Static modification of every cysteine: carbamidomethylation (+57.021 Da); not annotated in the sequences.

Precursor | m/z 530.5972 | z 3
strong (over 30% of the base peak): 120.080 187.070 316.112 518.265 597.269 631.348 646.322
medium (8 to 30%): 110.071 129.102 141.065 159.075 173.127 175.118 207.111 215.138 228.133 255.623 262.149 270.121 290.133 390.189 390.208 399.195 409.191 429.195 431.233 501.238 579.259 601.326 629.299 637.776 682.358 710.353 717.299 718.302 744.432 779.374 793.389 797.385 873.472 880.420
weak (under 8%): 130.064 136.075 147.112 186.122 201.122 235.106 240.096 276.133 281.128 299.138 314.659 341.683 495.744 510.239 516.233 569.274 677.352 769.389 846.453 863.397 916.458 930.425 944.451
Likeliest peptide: RHDTSLSFQQQSR - firm, 99%
Modifications: none
Formula: C65H104N24O23
Theoretical neutral mass: 1588.7706 Da
Precursor mass error: -0.5 ppm
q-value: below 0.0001
From protein: Envoplakin a (evpla, A0A671YGU6)
Order taken from the database: R1-D3
Peak annotations: {"imm(H)": 110.071, "imm(F)": 120.080, "SL-CO internal": 173.127, "y(1)": 175.118, "SL internal": 201.122, "SF-CO internal": 207.111, "SF internal": 235.106, "b(4)++": 255.623, "y(2)": 262.149, "FQ internal": 276.133, "b(5)-H2O++": 290.133, "b(5)++": 299.138, "y(5)-H2O++": 314.659, "b(7)-H2O++": 390.189, "y(3)": 390.208, "b(7)++": 399.195, "b(3)": 409.191, "y(4)-NH3": 501.238, "b(4)": 510.239, "y(4)": 518.265, "a(5)": 569.274, "b(5)-H2O": 579.259, "b(5)": 597.269, "y(5)-NH3": 629.299, "y(5)": 646.322, "a(6)": 682.358, "b(6)": 710.353, "a(7)": 769.389, "b(7)-H2O": 779.374, "y(6)": 793.389, "b(7)": 797.385, "y(7)-NH3": 863.397, "y(7)": 880.420, "a(8)": 916.458, "b(8)": 944.451}

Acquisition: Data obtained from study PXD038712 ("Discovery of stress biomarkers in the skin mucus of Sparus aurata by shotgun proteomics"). The sample under study is from Sparus aurata. The protease used was trypsin. Mass spectrometer: Q Exactive.